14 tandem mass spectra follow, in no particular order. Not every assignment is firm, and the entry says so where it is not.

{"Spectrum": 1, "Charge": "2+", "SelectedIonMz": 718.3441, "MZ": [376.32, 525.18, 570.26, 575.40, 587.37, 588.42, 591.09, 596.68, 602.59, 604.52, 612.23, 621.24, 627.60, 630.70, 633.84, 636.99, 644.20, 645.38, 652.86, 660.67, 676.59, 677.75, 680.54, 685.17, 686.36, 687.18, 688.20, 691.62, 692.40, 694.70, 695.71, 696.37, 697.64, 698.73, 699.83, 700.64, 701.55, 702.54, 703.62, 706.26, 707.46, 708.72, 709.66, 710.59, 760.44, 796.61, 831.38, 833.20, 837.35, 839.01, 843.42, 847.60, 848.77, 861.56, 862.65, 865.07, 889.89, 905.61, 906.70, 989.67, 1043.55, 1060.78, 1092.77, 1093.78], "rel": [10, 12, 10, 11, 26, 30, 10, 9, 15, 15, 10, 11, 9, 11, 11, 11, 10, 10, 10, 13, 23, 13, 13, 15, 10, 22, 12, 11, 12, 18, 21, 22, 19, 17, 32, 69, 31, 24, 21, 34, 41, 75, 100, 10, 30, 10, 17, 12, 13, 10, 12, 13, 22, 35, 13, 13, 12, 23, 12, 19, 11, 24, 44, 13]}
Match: DFIAQTGDPTGTGR
P(correct): 99%
Peaks accounted for:
| m/z | ion |
|---|---|
| 588.42 | y6 |
| 760.44 | y8 |
| 861.56 | y9 |
| 989.67 | y10 |
| 1060.78 | y11 |
| 376.32 | b3 |
| 575.40 | b5 |
| 676.59 | b6 |
| 848.77 | b8 |
| 709.66 | precursor-H2O 2+ |
| 677.75 | b6 iso1 |
| 862.65 | y9 iso1 |

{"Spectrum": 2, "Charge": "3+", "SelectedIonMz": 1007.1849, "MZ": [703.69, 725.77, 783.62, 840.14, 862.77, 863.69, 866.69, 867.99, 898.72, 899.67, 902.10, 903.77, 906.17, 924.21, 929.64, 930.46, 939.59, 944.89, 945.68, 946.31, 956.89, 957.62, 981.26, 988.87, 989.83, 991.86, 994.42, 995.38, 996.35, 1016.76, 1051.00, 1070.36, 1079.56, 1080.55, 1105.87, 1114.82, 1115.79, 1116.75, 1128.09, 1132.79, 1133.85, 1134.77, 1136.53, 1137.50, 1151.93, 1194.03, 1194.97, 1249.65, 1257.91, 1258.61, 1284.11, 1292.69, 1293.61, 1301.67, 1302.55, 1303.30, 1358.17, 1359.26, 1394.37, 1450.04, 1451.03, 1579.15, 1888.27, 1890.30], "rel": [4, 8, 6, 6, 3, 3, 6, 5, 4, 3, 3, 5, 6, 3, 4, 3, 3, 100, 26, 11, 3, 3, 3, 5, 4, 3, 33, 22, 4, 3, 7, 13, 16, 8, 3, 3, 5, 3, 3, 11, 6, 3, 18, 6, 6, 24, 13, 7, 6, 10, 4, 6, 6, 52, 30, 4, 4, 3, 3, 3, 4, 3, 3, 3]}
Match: YAAISQDNGLVPIVEPEVLLDGEHGIDR
P(correct): 90%
Peaks accounted for:
| m/z | ion |
|---|---|
| 725.77 | y13 2+ |
| 944.89 | y17 2+ |
| 994.42 | y18 2+ |
| 1079.56 | y20 2+ |
| 1136.53 | y21 2+ |
| 1194.03 | y22 2+ |
| 1257.91 | y23 2+ |
| 1132.79 | b11 |
| 1070.36 | y20-H2O 2+ |
| 1133.85 | b11 iso1 |

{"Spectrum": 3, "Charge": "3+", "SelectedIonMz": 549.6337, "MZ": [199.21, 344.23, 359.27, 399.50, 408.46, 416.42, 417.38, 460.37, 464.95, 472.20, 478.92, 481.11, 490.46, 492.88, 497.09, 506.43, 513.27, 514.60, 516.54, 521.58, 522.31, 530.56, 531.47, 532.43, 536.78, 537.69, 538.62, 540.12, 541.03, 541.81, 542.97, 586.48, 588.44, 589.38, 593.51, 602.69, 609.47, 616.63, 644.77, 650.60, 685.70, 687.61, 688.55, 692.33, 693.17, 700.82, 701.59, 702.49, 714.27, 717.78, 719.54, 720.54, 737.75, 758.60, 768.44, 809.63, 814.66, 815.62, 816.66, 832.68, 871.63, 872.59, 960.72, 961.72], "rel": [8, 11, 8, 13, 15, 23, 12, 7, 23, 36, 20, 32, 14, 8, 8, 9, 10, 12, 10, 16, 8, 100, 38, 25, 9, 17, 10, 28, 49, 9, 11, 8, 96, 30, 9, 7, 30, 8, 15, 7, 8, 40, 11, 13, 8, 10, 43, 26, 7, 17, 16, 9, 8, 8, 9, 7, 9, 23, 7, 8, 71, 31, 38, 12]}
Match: VFNTGTVLQVGDGIAR
P(correct): 99%
Peaks accounted for:
| m/z | ion |
|---|---|
| 359.27 | y3 |
| 416.42 | y4 |
| 531.47 | y5 |
| 588.44 | y6 |
| 687.61 | y7 |
| 815.62 | y8 |
| 408.46 | y8 2+ |
| 464.95 | y9 2+ |
| 514.60 | y10 2+ |
| 593.51 | y12 2+ |
| 719.54 | b7 |
| 832.68 | b8 |
| 960.72 | b9 |
| 481.11 | b9 2+ |
| 530.56 | b10 2+ |
| 616.63 | b12 2+ |
| 472.20 | b9-H2O 2+ |
| 521.58 | b10-H2O 2+ |
| 589.38 | y6 iso1 |
| 688.55 | y7 iso1 |
| 720.54 | b7 iso1 |
| 816.66 | y8 iso1 |
| 961.72 | b9 iso1 |

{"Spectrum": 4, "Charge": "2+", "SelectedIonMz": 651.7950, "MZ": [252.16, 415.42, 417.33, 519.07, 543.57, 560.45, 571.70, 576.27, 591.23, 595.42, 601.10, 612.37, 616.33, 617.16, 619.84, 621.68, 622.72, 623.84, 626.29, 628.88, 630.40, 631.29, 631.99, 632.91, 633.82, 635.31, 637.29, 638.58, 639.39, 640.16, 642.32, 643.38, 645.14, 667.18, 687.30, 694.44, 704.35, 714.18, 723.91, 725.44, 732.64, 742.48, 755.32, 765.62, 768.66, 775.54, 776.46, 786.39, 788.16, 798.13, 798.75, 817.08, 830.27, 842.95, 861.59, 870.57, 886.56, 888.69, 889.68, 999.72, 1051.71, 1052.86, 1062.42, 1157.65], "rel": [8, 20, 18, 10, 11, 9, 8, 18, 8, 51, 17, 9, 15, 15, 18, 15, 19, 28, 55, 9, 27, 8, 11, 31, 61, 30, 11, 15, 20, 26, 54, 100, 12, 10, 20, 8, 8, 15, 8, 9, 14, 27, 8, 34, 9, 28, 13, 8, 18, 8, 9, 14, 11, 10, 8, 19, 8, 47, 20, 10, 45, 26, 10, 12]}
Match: NHYIEGGDAGNR
P(correct): 90%
Peaks accounted for:
| m/z | ion |
|---|---|
| 417.33 | y4 |
| 775.54 | y8 |
| 888.69 | y9 |
| 1051.71 | y10 |
| 252.16 | b2 |
| 415.42 | b3 |
| 886.56 | b8 |
| 870.57 | y9-H2O |
| 639.39 | b5-H2O |
| 642.32 | precursor-H2O 2+ |
| 776.46 | y8 iso1 |
| 889.68 | y9 iso1 |
| 1052.86 | y10 iso1 |

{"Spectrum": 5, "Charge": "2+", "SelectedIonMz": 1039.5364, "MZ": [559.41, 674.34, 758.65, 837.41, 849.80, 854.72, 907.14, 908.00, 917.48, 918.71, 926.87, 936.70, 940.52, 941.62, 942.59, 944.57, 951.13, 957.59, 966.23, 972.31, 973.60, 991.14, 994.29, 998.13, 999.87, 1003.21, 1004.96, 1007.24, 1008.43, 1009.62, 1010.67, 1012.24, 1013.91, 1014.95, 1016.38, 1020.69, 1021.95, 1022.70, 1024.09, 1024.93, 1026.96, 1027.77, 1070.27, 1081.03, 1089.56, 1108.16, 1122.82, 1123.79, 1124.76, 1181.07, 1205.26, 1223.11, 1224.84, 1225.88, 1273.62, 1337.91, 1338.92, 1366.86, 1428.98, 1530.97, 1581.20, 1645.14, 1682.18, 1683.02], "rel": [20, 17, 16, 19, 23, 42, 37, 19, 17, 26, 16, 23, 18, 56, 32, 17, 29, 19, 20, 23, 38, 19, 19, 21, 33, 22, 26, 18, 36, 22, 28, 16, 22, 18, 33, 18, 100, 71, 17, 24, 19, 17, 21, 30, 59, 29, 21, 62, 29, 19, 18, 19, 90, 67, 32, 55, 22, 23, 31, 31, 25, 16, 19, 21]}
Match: LALVTGGEITSTFDNPESVK
P(correct): 90%
Peaks accounted for:
| m/z | ion |
|---|---|
| 559.41 | y5 |
| 1123.79 | y10 |
| 1224.84 | y11 |
| 1337.91 | y12 |
| 1581.20 | y15 |
| 1682.18 | y16 |
| 854.72 | b9 |
| 918.71 | y8-NH3 |
| 1124.76 | y10 iso1 |
| 1225.88 | y11 iso1 |
| 1338.92 | y12 iso1 |
| 1683.02 | y16 iso1 |

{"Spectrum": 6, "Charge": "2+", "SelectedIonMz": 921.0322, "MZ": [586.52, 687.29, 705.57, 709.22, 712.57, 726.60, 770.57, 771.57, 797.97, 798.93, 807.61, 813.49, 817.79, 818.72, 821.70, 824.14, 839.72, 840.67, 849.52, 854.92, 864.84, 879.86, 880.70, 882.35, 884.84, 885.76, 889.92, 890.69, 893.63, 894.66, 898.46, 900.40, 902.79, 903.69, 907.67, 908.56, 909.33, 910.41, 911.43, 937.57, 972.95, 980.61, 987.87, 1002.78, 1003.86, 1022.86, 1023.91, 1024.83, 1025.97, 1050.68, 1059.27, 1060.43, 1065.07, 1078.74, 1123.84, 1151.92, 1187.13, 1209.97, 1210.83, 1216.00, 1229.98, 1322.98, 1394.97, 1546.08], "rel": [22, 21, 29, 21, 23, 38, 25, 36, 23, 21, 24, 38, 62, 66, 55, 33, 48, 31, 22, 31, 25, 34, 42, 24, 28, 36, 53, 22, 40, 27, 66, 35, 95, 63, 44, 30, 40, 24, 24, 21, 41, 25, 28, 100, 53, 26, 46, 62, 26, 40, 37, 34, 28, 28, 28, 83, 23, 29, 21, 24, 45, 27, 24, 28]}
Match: VTVLGAAGGIGQPLSM[Oxidation]LLK
P(correct): 90%
Peaks accounted for:
| m/z | ion |
|---|---|
| 817.79 | y7 |
| 1002.78 | y9 |
| 1229.98 | y12 |
| 771.57 | y16 2+ |
| 726.60 | b9 |
| 839.72 | b10 |
| 1024.83 | b12 |
| 840.67 | b10 iso1 |
| 1003.86 | y9 iso1 |
| 1025.97 | b12 iso1 |

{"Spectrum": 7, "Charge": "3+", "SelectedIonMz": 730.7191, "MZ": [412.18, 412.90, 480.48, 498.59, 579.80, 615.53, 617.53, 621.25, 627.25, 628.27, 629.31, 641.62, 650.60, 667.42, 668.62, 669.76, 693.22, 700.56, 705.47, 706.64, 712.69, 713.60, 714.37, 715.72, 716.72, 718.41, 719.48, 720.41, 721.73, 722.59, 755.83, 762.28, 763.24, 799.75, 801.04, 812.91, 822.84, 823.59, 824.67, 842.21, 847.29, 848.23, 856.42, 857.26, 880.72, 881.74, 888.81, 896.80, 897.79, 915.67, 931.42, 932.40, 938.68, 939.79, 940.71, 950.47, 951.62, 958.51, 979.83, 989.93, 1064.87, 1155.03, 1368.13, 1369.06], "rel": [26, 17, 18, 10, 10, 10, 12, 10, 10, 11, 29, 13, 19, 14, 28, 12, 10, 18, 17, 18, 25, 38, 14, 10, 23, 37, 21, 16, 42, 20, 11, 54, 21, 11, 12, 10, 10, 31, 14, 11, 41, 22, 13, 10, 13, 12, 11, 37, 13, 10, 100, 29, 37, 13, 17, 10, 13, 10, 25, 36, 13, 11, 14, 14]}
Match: VLSVVGLLQDEVDPM[Oxidation]VSVM[Oxidation]K
P(correct): 99%
Peaks accounted for:
| m/z | ion |
|---|---|
| 480.48 | y4 |
| 823.59 | y7 |
| 938.68 | y8 |
| 641.62 | y11 2+ |
| 705.47 | y12 2+ |
| 762.28 | y13 2+ |
| 847.29 | y15 2+ |
| 896.80 | y16 2+ |
| 989.93 | y18 2+ |
| 498.59 | b5 |
| 668.62 | b7 |
| 627.25 | b12 2+ |
| 856.42 | b16 2+ |
| 650.60 | b7-H2O |
| 669.76 | b7 iso1 |
| 824.67 | y7 iso1 |
| 939.79 | y8 iso1 |

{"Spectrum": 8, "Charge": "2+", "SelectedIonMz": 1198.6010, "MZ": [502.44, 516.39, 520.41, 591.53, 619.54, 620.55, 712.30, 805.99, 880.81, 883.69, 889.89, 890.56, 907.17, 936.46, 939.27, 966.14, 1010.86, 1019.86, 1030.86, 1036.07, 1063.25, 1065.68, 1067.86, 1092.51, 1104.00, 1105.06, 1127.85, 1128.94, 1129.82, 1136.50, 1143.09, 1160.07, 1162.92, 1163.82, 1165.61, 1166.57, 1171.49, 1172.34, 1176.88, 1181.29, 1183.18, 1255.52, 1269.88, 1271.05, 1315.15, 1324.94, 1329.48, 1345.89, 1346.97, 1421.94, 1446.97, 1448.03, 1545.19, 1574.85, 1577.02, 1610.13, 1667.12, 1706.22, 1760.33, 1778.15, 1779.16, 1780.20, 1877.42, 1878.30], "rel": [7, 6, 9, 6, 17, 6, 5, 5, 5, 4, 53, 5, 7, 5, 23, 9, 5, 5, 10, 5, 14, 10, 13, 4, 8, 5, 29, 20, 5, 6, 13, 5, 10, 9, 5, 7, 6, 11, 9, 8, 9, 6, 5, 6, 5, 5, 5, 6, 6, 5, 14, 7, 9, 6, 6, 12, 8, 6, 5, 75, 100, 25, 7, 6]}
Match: YGWIVPAYTM[Oxidation]APDAQDVTLLR
P(correct): 90%
Peaks accounted for:
| m/z | ion |
|---|---|
| 1030.86 | y9 |
| 1127.85 | y10 |
| 1345.89 | y12 |
| 1446.97 | y13 |
| 1610.13 | y14 |
| 1778.15 | y16 |
| 889.89 | y16 2+ |
| 939.27 | y17 2+ |
| 520.41 | b4 |
| 619.54 | b5 |
| 1269.88 | b11 |
| 502.44 | b4-H2O |
| 591.53 | a5 |
| 620.55 | b5 iso1 |
| 1128.94 | y10 iso1 |
| 1346.97 | y12 iso1 |
| 1448.03 | y13 iso1 |

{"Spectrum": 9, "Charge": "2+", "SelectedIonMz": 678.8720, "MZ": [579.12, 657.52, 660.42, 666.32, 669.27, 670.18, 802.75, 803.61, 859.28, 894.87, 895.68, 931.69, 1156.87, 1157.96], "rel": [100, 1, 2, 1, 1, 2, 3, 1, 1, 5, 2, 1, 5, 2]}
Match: TVPGAGATEIELAK
P(correct): 60%
Lower-ranked matches: none of these [40%]
Peaks accounted for:
| m/z | ion |
|---|---|
| 1156.87 | y12 |
| 579.12 | y12 2+ |
| 670.18 | precursor-H2O 2+ |
| 1157.96 | y12 iso1 |

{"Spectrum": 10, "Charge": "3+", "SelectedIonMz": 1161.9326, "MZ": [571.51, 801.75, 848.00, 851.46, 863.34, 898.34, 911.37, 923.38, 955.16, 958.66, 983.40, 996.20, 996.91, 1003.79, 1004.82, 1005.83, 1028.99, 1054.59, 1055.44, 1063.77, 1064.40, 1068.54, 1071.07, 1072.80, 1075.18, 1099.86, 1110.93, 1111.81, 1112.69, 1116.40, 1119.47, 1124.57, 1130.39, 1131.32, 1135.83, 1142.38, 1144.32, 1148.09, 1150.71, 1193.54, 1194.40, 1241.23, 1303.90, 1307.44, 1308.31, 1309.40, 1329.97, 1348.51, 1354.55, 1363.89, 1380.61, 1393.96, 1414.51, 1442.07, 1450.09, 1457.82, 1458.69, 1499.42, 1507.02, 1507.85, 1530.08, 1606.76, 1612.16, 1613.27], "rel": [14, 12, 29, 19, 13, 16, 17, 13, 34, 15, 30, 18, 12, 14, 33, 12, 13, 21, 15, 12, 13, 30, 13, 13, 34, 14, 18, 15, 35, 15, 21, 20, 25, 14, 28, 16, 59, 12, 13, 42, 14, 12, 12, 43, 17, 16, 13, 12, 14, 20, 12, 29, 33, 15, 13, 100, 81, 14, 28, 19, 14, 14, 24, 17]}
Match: M[Oxidation]NPLVSTLNLYDVVNTPGVTADVSHIDASAVVR
P(correct): 90%
Peaks accounted for:
| m/z | ion |
|---|---|
| 1054.59 | y10 |
| 898.34 | y18 2+ |
| 955.16 | y19 2+ |
| 1004.82 | y20 2+ |
| 1193.54 | y23 2+ |
| 1507.02 | y29 2+ |
| 1612.16 | y31 2+ |
| 1075.18 | y31 3+ |
| 1442.07 | b27 2+ |
| 1055.44 | y10 iso1 |

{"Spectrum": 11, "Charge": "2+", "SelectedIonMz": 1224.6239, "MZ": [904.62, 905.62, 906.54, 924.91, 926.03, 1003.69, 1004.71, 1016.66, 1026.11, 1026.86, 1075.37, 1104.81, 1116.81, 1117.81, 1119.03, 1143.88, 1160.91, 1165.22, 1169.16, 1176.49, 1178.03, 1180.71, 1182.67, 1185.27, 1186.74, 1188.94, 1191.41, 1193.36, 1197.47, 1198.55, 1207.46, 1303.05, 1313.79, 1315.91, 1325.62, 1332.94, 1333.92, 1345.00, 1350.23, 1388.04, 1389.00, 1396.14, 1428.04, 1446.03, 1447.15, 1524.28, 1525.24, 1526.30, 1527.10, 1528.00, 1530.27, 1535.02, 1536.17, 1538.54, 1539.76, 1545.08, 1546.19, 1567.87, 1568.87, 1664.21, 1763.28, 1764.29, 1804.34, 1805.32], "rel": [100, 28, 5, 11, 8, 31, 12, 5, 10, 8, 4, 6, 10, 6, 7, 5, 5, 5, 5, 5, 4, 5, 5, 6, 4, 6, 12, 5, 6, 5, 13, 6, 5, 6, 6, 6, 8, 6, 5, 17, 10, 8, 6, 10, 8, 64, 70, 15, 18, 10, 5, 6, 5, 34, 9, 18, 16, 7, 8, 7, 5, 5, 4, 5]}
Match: LGSEVTVVEFGDVIVPSMDAEVR
P(correct): 90%
Peaks accounted for:
| m/z | ion |
|---|---|
| 904.62 | y8 |
| 1003.69 | y9 |
| 1116.81 | y10 |
| 1388.04 | y13 |
| 1535.02 | y14 |
| 1332.94 | b13 |
| 1446.03 | b14 |
| 1545.08 | b15 |
| 1313.79 | y12-NH3 |
| 1428.04 | b14-H2O |
| 1527.10 | b15-H2O |
| 905.62 | y8 iso1 |
| 1004.71 | y9 iso1 |
| 1117.81 | y10 iso1 |
| 1389.00 | y13 iso1 |
| 1447.15 | b14 iso1 |
| 1528.00 | b15-H2O iso1 |
| 1536.17 | y14 iso1 |
| 1546.19 | b15 iso1 |

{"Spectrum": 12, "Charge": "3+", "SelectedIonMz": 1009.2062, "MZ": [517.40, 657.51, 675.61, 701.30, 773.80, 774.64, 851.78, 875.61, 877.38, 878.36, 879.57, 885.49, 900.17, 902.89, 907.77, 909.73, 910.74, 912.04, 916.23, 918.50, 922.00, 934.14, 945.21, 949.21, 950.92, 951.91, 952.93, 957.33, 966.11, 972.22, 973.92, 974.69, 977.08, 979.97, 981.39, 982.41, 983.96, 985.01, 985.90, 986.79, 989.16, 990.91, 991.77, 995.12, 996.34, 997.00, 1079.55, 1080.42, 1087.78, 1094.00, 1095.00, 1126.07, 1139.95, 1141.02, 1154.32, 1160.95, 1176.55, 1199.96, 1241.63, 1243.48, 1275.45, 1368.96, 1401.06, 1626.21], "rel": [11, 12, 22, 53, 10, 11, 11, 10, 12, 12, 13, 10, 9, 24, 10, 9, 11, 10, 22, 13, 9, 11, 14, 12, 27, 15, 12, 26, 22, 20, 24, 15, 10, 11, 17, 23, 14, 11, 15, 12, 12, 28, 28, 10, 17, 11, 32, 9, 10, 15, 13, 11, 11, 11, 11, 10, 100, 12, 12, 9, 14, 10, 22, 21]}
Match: SAPPPPQPPPPPPPPSSPPLPSTEPQLPPK
P(correct): 90%
Peaks accounted for:
| m/z | ion |
|---|---|
| 909.73 | y8 |
| 1094.00 | y10 |
| 1401.06 | y13 |
| 701.30 | y13 2+ |
| 982.41 | y19 2+ |
| 1079.55 | y21 2+ |
| 1176.55 | y23 2+ |
| 675.61 | b7 |
| 1160.95 | b12 |
| 1626.21 | b17 |
| 910.74 | b19 2+ |
| 657.51 | b7-H2O |
| 1095.00 | y10 iso1 |

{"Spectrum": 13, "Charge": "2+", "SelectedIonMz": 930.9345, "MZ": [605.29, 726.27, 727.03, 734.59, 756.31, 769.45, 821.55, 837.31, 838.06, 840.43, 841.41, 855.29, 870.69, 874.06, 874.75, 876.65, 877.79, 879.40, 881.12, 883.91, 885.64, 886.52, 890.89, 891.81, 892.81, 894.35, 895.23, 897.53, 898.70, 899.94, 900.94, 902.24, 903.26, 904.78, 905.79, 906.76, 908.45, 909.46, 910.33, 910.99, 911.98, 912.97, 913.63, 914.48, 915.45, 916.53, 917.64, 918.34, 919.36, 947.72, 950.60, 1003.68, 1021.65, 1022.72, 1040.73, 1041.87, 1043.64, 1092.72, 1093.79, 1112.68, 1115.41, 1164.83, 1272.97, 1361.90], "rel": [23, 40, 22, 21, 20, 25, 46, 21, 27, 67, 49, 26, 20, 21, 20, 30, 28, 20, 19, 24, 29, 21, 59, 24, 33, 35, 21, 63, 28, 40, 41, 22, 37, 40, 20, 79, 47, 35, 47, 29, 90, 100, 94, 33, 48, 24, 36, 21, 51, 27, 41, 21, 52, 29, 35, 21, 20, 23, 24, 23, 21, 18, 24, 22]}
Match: EAAAAAAAAAAAESEGDGGTAK
P(correct): 90%
Peaks accounted for:
| m/z | ion |
|---|---|
| 734.59 | y8 |
| 821.55 | y9 |
| 950.60 | y10 |
| 1021.65 | y11 |
| 1092.72 | y12 |
| 769.45 | b10 |
| 840.43 | b11 |
| 1040.73 | b13 |
| 1022.72 | y11 iso1 |
| 1041.87 | b13 iso1 |

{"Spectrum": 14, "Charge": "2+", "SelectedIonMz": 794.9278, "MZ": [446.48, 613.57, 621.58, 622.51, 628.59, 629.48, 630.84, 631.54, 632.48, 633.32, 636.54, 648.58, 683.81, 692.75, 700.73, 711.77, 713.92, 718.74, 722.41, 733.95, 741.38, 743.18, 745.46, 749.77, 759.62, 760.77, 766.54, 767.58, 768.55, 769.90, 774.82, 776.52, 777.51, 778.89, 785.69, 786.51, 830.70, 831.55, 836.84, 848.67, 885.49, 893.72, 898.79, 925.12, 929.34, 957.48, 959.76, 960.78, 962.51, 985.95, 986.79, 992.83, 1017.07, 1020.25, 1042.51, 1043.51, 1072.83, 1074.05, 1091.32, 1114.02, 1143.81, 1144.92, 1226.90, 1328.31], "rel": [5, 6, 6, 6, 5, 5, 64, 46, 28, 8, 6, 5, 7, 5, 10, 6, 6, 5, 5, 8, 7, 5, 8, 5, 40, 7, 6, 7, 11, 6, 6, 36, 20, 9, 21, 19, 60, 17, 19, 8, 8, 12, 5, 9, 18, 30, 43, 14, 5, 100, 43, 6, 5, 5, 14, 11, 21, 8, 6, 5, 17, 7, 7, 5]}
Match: FGLQALEPAWITSR
P(correct): 99%
Peaks accounted for:
| m/z | ion |
|---|---|
| 830.70 | y7 |
| 959.76 | y8 |
| 1072.83 | y9 |
| 1143.81 | y10 |
| 636.54 | y11 2+ |
| 446.48 | b4 |
| 759.62 | b7 |
| 1226.90 | b11 |
| 613.57 | b6-NH3 |
| 760.77 | b7 iso1 |
| 831.55 | y7 iso1 |
| 960.78 | y8 iso1 |
| 1144.92 | y10 iso1 |

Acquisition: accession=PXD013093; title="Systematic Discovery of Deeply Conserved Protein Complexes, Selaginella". Derived from Selaginella moellendorffii. The enzyme used for digestion was trypsin. Acquisition instrument: Orbitrap Fusion Lumos. Fragments were measured at unit resolution, so match them within 0.5 m/z.